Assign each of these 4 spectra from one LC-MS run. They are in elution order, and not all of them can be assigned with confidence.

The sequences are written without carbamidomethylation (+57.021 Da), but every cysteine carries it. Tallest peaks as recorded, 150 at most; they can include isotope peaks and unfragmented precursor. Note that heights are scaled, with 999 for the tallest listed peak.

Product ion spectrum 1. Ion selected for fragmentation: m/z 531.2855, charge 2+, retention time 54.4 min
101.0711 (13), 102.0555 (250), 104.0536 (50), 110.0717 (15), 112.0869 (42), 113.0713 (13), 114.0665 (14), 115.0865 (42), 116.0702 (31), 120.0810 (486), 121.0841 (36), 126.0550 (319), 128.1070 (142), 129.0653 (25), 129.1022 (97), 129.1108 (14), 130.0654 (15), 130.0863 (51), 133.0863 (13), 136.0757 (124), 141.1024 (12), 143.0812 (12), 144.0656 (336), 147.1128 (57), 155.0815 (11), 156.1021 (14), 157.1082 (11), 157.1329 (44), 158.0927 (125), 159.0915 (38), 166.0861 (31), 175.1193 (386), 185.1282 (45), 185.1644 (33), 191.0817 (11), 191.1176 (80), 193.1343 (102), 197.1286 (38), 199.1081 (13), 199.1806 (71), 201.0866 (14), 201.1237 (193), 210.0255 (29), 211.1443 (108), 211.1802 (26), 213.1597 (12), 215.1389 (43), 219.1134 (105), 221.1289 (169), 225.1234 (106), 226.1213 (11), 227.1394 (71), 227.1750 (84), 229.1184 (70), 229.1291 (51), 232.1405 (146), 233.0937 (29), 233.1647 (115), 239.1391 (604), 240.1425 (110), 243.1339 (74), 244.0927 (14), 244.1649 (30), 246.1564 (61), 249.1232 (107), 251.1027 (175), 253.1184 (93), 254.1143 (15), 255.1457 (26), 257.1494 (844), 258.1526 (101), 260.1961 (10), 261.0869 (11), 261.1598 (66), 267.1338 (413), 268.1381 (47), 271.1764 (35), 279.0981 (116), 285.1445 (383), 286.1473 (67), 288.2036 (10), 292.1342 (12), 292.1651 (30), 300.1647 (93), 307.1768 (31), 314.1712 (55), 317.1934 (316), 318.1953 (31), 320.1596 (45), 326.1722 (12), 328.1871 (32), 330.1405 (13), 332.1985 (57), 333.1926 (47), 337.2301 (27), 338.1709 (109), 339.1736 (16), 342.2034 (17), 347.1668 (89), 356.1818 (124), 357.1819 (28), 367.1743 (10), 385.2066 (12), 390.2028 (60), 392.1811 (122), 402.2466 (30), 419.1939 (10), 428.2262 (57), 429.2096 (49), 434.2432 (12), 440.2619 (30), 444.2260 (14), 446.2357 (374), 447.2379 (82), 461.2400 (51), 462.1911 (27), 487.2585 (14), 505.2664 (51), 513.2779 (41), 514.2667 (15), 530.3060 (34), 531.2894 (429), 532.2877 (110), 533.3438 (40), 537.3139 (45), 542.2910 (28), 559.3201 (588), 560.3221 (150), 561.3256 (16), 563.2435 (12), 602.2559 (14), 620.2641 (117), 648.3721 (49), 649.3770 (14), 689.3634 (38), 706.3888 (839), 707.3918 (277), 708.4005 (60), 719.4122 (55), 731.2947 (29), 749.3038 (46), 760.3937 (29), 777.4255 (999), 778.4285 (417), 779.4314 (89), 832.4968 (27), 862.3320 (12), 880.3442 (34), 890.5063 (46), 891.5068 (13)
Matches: {"[Acetyl]-ELAFLEAAR": "firm, 99%"}
PTMs: acetylation on the N-terminus
Error: +1.1 ppm
Source protein: Ethanolamine-phosphate cytidylyltransferase (PCYT2, Q99447)
Position in protein: 367-375
Order not fixed by the main ion series: none
Identified fragments: 102.0555 -> imm E, 112.0869 -> imm R-NH3, 115.0865 -> int(AA-CO), 120.0810 -> imm F, 121.0841 -> imm F isotope, 143.0812 -> int(AA), 144.0656 -> a_1, 157.1082 -> y_1-H2O, 157.1329 -> int(LA-CO), 158.0927 -> y_1-NH3, 175.1193 -> y_1, 185.1282 -> int(LA), 191.1176 -> int(AF-CO), 201.0866 -> int(EA), 215.1389 -> int(LE-CO), 219.1134 -> int(AF), 225.1234 -> int(LE-H2O), 229.1291 -> y_2-NH3, 233.1647 -> int(FL-CO), 243.1339 -> int(LE), 246.1564 -> y_2, 257.1494 -> a_2, 258.1526 -> a_2 isotope, 261.1598 -> int(FL), 267.1338 -> b_2-H2O, 268.1381 -> b_2-H2O isotope, 285.1445 -> b_2, 286.1473 -> b_2 isotope, 300.1647 -> y_3-NH3, 314.1712 -> int(LEA), 317.1934 -> y_3, 318.1953 -> y_3 isotope, 328.1871 -> a_3, 332.1985 -> int(LAF), 338.1709 -> b_3-H2O, 339.1736 -> b_3-H2O isotope, 356.1818 -> b_3, 357.1819 -> b_3 isotope, 385.2066 -> int(LEAA), 390.2028 -> int(FLE), 428.2262 -> y_4-H2O, 429.2096 -> y_4-NH3, 446.2357 -> y_4, 447.2379 -> y_4 isotope, 461.2400 -> int(AFLE), 542.2910 -> y_5-NH3, 559.3201 -> y_5, 560.3221 -> y_5 isotope, 561.3256 -> y_5 2nd isotope, 689.3634 -> y_6-NH3, 706.3888 -> y_6, 707.3918 -> y_6 isotope, 708.4005 -> y_6 2nd isotope, 760.3937 -> y_7-NH3, 777.4255 -> y_7, 778.4285 -> y_7 isotope, 779.4314 -> y_7 2nd isotope, 890.5063 -> y_8, 891.5068 -> y_8 isotope

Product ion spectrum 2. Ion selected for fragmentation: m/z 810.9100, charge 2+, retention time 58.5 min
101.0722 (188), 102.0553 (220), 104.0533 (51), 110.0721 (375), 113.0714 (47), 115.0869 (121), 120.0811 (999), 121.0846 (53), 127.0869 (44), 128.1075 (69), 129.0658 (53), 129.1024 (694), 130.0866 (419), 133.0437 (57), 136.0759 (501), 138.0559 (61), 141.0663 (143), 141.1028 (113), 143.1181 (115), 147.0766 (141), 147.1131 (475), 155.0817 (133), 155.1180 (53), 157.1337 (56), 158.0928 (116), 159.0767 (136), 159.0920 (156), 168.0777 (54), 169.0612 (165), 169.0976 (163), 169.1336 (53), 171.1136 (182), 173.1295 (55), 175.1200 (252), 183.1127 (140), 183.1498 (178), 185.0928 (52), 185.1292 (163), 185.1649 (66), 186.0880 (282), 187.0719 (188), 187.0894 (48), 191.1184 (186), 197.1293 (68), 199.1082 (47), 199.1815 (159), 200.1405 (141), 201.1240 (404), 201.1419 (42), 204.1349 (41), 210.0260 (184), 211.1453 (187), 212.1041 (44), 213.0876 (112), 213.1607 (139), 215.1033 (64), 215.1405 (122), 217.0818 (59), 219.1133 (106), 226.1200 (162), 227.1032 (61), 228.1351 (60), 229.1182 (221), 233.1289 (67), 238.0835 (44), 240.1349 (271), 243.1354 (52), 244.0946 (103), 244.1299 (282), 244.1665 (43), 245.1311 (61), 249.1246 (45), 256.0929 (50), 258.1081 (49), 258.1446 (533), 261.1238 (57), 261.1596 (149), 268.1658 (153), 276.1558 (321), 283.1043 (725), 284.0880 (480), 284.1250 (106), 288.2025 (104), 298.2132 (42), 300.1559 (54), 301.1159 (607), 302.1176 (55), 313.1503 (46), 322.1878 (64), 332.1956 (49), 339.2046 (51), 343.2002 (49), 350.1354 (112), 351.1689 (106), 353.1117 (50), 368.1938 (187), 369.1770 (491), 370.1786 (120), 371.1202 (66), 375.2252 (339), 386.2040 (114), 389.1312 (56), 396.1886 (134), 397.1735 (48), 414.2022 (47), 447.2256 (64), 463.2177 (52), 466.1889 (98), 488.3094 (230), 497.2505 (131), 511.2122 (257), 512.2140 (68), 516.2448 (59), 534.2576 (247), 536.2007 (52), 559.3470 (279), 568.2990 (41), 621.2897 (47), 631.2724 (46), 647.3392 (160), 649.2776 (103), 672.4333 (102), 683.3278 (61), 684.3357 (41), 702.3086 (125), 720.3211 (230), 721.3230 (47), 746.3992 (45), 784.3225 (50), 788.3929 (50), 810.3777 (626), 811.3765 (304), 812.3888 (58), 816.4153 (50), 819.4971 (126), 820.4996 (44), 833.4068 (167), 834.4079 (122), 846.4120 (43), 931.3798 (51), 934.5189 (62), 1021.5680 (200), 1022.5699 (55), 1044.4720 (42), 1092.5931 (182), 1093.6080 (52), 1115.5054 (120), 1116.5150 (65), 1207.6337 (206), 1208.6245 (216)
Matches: {"QGDIN[Deamidated]ASDFLALVEK": "firm, 99%"}
PTMs: deamidation on N5
Error: +0.7 ppm
Source protein: EF-hand calcium-binding domain-containing protein 6 (EFCAB6, Q5THR3)
Position in protein: 1340-1354
Order not fixed by the main ion series: Q1-G2
Identified fragments: 101.0722 -> a_1, 102.0553 -> imm E, 120.0811 -> imm F, 121.0846 -> imm F isotope, 129.1024 -> y_1-H2O, 130.0866 -> y_1-NH3, 141.0663 -> int(AS-H2O), 147.1131 -> y_1, 157.1337 -> int(LA-CO), 158.0928 -> a_2, 159.0767 -> int(AS), 168.0777 -> b_2-H2O, 169.0612 -> b_2-NH3, 185.1292 -> int(LA), 185.1649 -> int(LV-CO), 186.0880 -> b_2, 187.0719 -> int(N[Deamidated]A), 187.0894 -> b_2 isotope, 201.1240 -> int(DI-CO), 213.1607 -> int(LV), 229.1182 -> int(DI), 258.1446 -> y_2-H2O, 261.1596 -> int(FL), 276.1558 -> y_2, 283.1043 -> b_3-H2O, 284.0880 -> b_3-NH3, 298.2132 -> int(LAL), 300.1559 -> int(IN[Deamidated]A), 301.1159 -> b_3, 302.1176 -> b_3 isotope, 332.1956 -> int(FLA), 350.1354 -> int(SDF), 375.2252 -> y_3, 386.2040 -> a_4, 389.1312 -> int(N[Deamidated]ASD), 396.1886 -> b_4-H2O, 397.1735 -> b_4-NH3, 414.2022 -> b_4, 447.2256 -> int(DFLA), 463.2177 -> int(SDFL), 488.3094 -> y_4, 511.2122 -> b_5-H2O, 512.2140 -> b_5-H2O isotope, 559.3470 -> y_5, 672.4333 -> y_6, 784.3225 -> b_8-H2O, 819.4971 -> y_7, 820.4996 -> y_7 isotope, 931.3798 -> b_9-H2O, 934.5189 -> y_8, 1021.5680 -> y_9, 1022.5699 -> y_9 isotope, 1044.4720 -> b_10-H2O, 1092.5931 -> y_10, 1115.5054 -> b_11-H2O, 1116.5150 -> b_11-H2O isotope, 1207.6337 -> y_11

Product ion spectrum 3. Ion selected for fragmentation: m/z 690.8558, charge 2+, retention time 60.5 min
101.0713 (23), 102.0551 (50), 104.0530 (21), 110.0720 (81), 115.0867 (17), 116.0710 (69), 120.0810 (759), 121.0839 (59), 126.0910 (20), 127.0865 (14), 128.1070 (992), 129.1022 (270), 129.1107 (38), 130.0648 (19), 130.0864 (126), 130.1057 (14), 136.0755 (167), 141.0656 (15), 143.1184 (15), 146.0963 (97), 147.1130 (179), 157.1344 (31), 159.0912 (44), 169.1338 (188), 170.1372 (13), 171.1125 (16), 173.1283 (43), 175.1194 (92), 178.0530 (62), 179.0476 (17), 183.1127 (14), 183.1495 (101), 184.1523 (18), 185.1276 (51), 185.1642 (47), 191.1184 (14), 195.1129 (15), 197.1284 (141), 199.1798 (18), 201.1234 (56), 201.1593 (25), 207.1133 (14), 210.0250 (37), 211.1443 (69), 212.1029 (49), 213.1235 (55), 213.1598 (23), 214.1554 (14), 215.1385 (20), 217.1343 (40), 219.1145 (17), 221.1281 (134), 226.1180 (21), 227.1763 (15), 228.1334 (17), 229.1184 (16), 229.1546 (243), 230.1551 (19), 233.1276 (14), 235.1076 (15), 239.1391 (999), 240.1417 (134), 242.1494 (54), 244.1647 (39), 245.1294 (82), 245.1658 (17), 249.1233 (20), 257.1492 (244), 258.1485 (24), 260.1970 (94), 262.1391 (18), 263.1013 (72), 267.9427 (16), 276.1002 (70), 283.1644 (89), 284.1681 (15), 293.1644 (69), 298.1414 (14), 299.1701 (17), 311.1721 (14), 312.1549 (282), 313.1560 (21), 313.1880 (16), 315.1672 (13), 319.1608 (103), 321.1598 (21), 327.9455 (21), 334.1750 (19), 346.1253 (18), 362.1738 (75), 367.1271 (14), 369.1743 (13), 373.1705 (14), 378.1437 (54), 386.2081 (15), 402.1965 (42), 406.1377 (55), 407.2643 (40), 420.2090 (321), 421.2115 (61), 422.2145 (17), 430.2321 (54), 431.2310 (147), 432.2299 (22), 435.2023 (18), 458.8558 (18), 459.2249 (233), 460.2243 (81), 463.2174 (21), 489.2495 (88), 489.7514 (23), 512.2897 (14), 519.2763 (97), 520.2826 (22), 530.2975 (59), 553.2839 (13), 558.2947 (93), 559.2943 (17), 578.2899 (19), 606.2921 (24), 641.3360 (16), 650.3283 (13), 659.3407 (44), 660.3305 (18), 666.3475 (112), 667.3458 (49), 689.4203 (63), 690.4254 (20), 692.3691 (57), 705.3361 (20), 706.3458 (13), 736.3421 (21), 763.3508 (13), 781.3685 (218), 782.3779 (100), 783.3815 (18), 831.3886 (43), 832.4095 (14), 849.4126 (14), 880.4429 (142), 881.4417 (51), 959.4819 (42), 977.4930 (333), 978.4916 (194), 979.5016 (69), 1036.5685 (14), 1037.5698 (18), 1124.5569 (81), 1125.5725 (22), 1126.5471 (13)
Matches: {"[Acetyl]-ITFPVDFVTGDK": "firm, 99%"}
PTMs: acetylation on the N-terminus
Error: -0.2 ppm
Source protein: Phosphoglycerate kinase 2 (PGK2, P07205)
Position in protein: 280-291
Order not fixed by the main ion series: I1-T2
Identified fragments: 120.0810 -> imm F, 121.0839 -> imm F isotope, 128.1070 -> a_1, 129.1022 -> y_1-H2O, 129.1107 -> a_1 isotope, 130.0864 -> y_1-NH3, 147.1130 -> y_1, 169.1338 -> int(PV-CO), 170.1372 -> int(PV-CO) isotope, 173.1283 -> int(VT-CO), 183.1127 -> int(VT-H2O), 197.1284 -> int(PV), 201.1234 -> int(VT), 217.1343 -> int(FP-CO), 221.1281 -> int(TF-CO), 229.1546 -> a_2, 235.1076 -> int(DF-CO), 239.1391 -> b_2-H2O, 240.1417 -> b_2-H2O isotope, 245.1294 -> int(FP), 249.1233 -> int(TF), 257.1492 -> b_2, 262.1391 -> y_2, 263.1013 -> int(DF), 312.1549 -> int(PVD), 313.1560 -> int(PVD) isotope, 319.1608 -> y_3, 373.1705 -> int(VTGD), 386.2081 -> b_3-H2O, 402.1965 -> y_4-H2O, 420.2090 -> y_4, 421.2115 -> y_4 isotope, 422.2145 -> y_4 2nd isotope, 459.2249 -> int(FPVD), 460.2243 -> int(FPVD) isotope, 463.2174 -> int(DFVT), 489.2495 -> y_9++, 489.7514 -> y_9++ isotope, 519.2763 -> y_5, 520.2826 -> y_5 isotope, 558.2947 -> int(PVDFV), 559.2943 -> int(PVDFV) isotope, 659.3407 -> int(PVDFVT), 666.3475 -> y_6, 667.3458 -> y_6 isotope, 781.3685 -> y_7, 782.3779 -> y_7 isotope, 783.3815 -> y_7 2nd isotope, 880.4429 -> y_8, 881.4417 -> y_8 isotope, 959.4819 -> y_9-H2O, 977.4930 -> y_9, 978.4916 -> y_9 isotope, 979.5016 -> y_9 2nd isotope, 1124.5569 -> y_10

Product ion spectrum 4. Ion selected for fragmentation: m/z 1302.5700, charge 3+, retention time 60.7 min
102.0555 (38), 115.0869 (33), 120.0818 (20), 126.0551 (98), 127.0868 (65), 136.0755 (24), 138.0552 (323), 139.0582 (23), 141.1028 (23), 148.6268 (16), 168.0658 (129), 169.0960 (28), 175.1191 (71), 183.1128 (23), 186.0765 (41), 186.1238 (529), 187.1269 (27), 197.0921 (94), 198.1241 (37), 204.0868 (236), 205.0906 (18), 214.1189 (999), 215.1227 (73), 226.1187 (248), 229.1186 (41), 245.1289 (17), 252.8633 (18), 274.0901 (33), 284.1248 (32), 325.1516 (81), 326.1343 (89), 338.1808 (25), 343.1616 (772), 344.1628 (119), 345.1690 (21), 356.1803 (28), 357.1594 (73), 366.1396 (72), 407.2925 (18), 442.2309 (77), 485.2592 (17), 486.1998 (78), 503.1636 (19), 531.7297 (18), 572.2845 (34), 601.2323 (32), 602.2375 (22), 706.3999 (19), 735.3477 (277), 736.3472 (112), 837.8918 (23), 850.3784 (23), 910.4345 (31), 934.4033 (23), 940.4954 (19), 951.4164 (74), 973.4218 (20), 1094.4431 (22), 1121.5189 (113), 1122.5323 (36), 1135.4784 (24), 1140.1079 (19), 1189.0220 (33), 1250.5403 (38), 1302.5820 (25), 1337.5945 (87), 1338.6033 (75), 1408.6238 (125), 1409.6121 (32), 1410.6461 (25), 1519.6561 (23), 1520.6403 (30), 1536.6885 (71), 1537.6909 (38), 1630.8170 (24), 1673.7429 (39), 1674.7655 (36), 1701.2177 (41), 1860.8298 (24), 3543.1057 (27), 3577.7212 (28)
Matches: {"NVEVPQMEDM[Oxidation]ILDCELNWHQASEGLTDYSFYR": "tentative, 45%", "NVEVPQM[Oxidation]EDMILDCELNWHQASEGLTDYSFYR": "tentative, 45%"}
The peaks do not settle the modification site.
Source protein: Izumo sperm-egg fusion protein 1 (IZUMO1, Q8IYV9)
Position in protein: 169-200
Identified fragments (first sequence): 102.0555 -> imm E, 120.0818 -> imm F, 136.0755 -> imm Y, 175.1191 -> y_1, 186.1238 -> a_2, 187.1269 -> a_2 isotope, 197.0921 -> b_2-NH3, 198.1241 -> int(PQ-CO), 214.1189 -> b_2, 215.1227 -> b_2 isotope, 226.1187 -> int(PQ), 229.1186 -> int(VE), 325.1516 -> b_3-H2O, 326.1343 -> b_3-NH3, 338.1808 -> y_2, 343.1616 -> b_3, 344.1628 -> b_3 isotope, 345.1690 -> b_3 2nd isotope, 357.1594 -> int(PQM), 442.2309 -> b_4, 485.2592 -> y_3, 486.1998 -> int(PQME), 572.2845 -> y_4, 601.2323 -> int(PQMED), 602.2375 -> int(PQMED) isotope, 735.3477 -> y_5, 736.3472 -> y_5 isotope, 850.3784 -> y_6, 934.4033 -> y_7-NH3, 951.4164 -> y_7, 1121.5189 -> y_9, 1302.5820 -> p+++, 1337.5945 -> y_11, 1338.6033 -> y_11 isotope, 1408.6238 -> y_12, 1519.6561 -> y_13-NH3, 1536.6885 -> y_13, 1537.6909 -> y_13 isotope, 1673.7429 -> y_14

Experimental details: The sample comes from Homo sapiens. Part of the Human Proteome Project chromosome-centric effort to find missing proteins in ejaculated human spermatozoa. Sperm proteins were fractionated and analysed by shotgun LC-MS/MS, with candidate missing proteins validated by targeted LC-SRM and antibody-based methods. Protease for the digest: trypsin. Fragmentation: HCD.